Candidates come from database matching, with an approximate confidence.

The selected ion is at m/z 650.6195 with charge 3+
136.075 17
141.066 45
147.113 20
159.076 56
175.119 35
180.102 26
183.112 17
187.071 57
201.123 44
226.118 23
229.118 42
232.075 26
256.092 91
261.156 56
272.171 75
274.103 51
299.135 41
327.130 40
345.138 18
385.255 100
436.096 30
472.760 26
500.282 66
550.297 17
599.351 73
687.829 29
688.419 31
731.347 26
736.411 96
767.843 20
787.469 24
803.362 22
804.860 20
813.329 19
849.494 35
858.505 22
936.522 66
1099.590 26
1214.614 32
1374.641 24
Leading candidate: ADSAAC(cam)C(cam)DYSLHVDIPR - 99%
Mods: carbamidomethylation on C6 and carbamidomethylation on C7; Theoretical neutral mass: 1948.8407 Da; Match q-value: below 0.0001; Protein match: Dihydropyrimidinase-related protein 4 (Dpysl4, O35098); Observed mass: 1948.837 Da; Order taken from the database: A1-D2
Labelled peaks: immonium Y = 136.075, a2+ = 159.076, y1+ = 175.119, int. SL-H2O = 183.112, b2+ = 187.071, int. SL = 201.123, int. DI = 229.118, int. AC(cam) = 232.075, b3-H2O+ = 256.092, y2+ = 272.171, b3+ = 274.103, b4-H2O+ = 327.130, b4+ = 345.138, y3+ = 385.255, int. C(cam)C(cam)D = 436.096, y4+ = 500.282, y9++ = 550.297, y5+ = 599.351, y11++ = 687.829, y6+ = 736.411, y12++ = 767.843, y13++ = 803.362, y7+ = 849.494, y8+ = 936.522, y9+ = 1099.590, y10+ = 1214.614, y11+ = 1374.641

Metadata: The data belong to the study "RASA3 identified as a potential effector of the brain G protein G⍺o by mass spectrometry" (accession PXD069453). The biological material was derived from Mus musculus. The protease here was trypsin. Analysis was carried out on Q Exactive Plus.